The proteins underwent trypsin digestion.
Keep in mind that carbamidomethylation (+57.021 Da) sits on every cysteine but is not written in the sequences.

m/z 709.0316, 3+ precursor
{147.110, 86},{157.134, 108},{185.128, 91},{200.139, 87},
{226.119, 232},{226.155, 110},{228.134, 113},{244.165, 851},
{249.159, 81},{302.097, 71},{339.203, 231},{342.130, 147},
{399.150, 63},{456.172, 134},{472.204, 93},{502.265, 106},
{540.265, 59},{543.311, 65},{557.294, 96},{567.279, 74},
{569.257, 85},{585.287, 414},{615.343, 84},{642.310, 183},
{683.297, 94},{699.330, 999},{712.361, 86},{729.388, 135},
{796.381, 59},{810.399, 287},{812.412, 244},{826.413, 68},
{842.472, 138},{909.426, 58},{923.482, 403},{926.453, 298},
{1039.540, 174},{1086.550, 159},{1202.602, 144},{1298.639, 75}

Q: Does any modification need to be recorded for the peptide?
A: No, none.

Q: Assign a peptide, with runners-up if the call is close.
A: LAGDEVPQLYLNLGGPEDPK
Reliability: near certain, 99%
Next best: none found

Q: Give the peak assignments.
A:
244.165	y2
642.310	y6
699.330	y7
812.412	y8
926.453	y9
1039.540	y10
1202.602	y11
185.128	b2
585.287	b6
810.399	b8
923.482	b9
1086.550	b10
226.155	y2-H2O
909.426	y9-NH3
567.279	b6-H2O
157.134	a2
557.294	a6
200.139	LN-CO internal
226.119	PQ internal
228.134	LN internal
302.097	GDE internal
339.203	PQL internal
342.130	PED internal
399.150	GPED internal
502.265	PQLY internal
729.388	PQLYLN internal

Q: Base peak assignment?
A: m/z 699.330 represents y7, namely the last 7 residues (GGPEDPK), charge 1+.

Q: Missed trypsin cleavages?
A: Zero.

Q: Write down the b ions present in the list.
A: b2, b6, b8, b9 and b10.

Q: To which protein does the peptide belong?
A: Beta-glucosidase cel3A (SMACR_04515, A0A8S8ZR20), residues 793 to 812.